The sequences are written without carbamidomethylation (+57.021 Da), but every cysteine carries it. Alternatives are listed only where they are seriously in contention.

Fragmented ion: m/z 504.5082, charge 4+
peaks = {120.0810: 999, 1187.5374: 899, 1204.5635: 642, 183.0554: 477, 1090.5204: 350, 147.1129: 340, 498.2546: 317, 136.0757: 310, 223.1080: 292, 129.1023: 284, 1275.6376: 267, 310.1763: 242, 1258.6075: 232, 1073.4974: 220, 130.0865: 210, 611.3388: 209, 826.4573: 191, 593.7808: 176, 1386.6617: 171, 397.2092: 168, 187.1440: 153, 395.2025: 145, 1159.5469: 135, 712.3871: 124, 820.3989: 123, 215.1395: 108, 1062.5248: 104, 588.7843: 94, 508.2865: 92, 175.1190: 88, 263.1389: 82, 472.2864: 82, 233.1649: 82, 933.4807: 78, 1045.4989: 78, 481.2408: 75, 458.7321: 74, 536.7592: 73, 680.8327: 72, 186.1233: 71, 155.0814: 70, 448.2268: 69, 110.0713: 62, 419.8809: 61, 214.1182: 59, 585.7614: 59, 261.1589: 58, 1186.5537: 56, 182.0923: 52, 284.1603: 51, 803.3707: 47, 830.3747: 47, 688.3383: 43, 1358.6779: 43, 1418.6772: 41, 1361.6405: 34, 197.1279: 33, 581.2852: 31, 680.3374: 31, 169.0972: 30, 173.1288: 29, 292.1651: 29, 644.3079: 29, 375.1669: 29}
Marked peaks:
ion	m/z
y1-18	129.1023
y1-17	130.0865
Imm-Y	136.0757
y1	147.1129
b2-18	182.0923
int. VN-28	186.1233
int. TI-28	187.1440
int. TI-18	197.1279
int. VN	214.1182
int. TI	215.1395
y2-18	292.1651
y2	310.1763
b4-18	395.2025
y3	397.2092
y4	498.2546
b5-18	508.2865
y5	611.3388
y11-17(2+)	644.3079
y6	712.3871
a10	1062.5248
b10-17	1073.4974
b10	1090.5204
b11-18	1186.5537
b11-17	1187.5374
b11	1204.5635
b13-18	1386.6617
y12	1418.6772
Best hit: QAVNLANVLENVTITSYK + a calcium ion in place of two protons (+37.947 Da) (site open)
Confidence: 90%
Protein match: Guanine nucleotide-binding protein-like 3 homolog (LOC118281266, A0A2H1W0I7)
Position in protein: 550-567
Taxon: Spodoptera frugiperda

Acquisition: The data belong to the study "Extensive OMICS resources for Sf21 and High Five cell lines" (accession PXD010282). Organisms in this study: Spodoptera frugiperda and Trichoplusia ni. Recorded for this sample: strain: Sf21; material: cells; extract: tryptic peptides, high pH reversed-phase prefractionated; method: MaxQuant Andromeda peak list, HCD FTMS. Protease for the digest: trypsin. Fragments with a clear isotope pattern were recalculated as singly charged ions.